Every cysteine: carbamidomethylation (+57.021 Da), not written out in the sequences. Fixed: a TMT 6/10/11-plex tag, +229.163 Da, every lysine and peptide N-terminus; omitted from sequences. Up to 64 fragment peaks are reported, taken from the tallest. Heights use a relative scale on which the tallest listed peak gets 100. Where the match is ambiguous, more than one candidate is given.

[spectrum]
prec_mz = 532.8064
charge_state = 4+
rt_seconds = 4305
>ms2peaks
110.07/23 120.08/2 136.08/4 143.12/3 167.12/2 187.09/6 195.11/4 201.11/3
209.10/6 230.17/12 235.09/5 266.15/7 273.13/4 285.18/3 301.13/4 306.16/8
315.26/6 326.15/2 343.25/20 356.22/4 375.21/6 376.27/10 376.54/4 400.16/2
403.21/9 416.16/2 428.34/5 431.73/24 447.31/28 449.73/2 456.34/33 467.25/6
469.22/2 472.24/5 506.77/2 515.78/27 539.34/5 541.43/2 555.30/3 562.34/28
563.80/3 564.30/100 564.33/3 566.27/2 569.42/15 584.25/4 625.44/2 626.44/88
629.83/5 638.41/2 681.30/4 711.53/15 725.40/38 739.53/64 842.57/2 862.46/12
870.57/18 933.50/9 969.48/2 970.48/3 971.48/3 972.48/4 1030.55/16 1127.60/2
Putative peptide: LILGLMMPPAHYDAK
Estimated confidence: 99%
Modifications: only the fixed ones | Elemental formula: C93[13C]8H164N20[15N]2O23S2 | Error: -1.2 ppm | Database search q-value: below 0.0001 | Neutral mass: 2127.196 Da | Order taken from the database: none
Peak assignments: 376.27 [y1], 447.31 [y2], 562.34 [y3], 725.40 [y4], 862.46 [y5], 431.73 [y5^2], 933.50 [y6], 467.25 [y6^2], 1030.55 [y7], 515.78 [y7^2], 1127.60 [y8], 564.30 [y8^2], 376.54 [y8^3], 629.83 [y9^2], 343.25 [b1], 456.34 [b2], 569.42 [b3], 626.44 [b4], 739.53 [b5], 870.57 [b6], 506.77 [y7-H2O^2], 555.30 [y8-H2O^2], 315.26 [a1], 428.34 [a2], 541.43 [a3], 711.53 [a5], 842.57 [a6], 167.12 [int PP-CO], 195.11 [int PP], 209.10 [int AH], 266.15 [int PPA], 273.13 [int HY-CO], 301.13 [int HY], 306.16 [int PAH], 326.15 [int MPP], 403.21 [int PPAH], 416.16 [int HYD], 469.22 [int PAHY], 566.27 [int PPAHY], 584.25 [int PAHYD], 681.30 [int PPAHYD], 110.07 [immonium H], 136.08 [immonium Y], 230.17 [whole tag]

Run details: Sample species: Mus musculus. Tissue lysis in RIPA, acetone precipitation, trypsin digestion, TMT11plex labelling, ZIC-HILIC glycopeptide enrichment; Vanquish Neo nanoLC, Orbitrap Exploris 240, DDA stepped HCD. Sample details: strain: C57BL/6N; sex: male and female mixed in TMT set. The digest was prepared with trypsin. Run on Orbitrap Exploris 240, fragmented with HCD.